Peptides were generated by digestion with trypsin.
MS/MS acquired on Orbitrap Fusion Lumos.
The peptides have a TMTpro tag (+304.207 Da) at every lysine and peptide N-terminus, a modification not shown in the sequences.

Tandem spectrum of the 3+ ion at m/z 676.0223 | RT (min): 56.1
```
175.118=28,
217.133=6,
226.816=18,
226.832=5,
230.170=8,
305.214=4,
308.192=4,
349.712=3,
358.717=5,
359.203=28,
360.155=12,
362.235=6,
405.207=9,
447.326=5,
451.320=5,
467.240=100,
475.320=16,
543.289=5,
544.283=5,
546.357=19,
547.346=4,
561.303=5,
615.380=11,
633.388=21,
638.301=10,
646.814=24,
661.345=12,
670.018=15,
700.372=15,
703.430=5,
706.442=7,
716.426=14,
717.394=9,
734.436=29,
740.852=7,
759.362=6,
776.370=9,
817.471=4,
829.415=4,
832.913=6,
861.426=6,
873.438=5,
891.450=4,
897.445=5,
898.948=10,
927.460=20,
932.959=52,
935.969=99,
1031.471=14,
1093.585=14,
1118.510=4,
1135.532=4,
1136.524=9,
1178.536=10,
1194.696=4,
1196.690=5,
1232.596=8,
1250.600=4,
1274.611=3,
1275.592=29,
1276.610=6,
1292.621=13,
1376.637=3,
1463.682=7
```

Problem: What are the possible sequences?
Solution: GLASTPFDSEGVRTER, probability 0.99

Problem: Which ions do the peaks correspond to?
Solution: 175.118 (y1 +R), 405.207 (y3 +TE), 561.303 (y4 +R), 717.394 (y6 +GV), 359.203 (y6²⁺), 467.240 (y8²⁺ +SE), 1292.621 (y11 +PFD), 646.814 (y11²⁺), 740.852 (y13²⁺ +ST), 776.370 (y14²⁺ +A), 832.913 (y15²⁺ +L), 362.235 (b1 +G), 475.320 (b2 +L), 546.357 (b3 +A), 633.388 (b4 +S), 734.436 (b5 +T), 1093.585 (b8 +PFD), 544.283 (y4-NH3), 700.372 (y6-NH3), 829.415 (y7-NH3), 1031.471 (y9-NH3), 1178.536 (y10-NH3), 1274.611 (y11-H2O), 1275.592 (y11-NH3), 638.301 (y11-NH3²⁺), 1376.637 (y12-NH3), 1463.682 (y13-NH3), 615.380 (b4-H2O), 716.426 (b5-H2O), 447.326 (a2), 706.442 (a5), 670.018 (precursor-H2O³⁺), 360.155 (int PFD), 305.214 (cleaved tag)

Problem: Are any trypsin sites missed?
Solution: 1 missed: after R13.

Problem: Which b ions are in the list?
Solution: b1, b2, b3, b4, b5 and b8.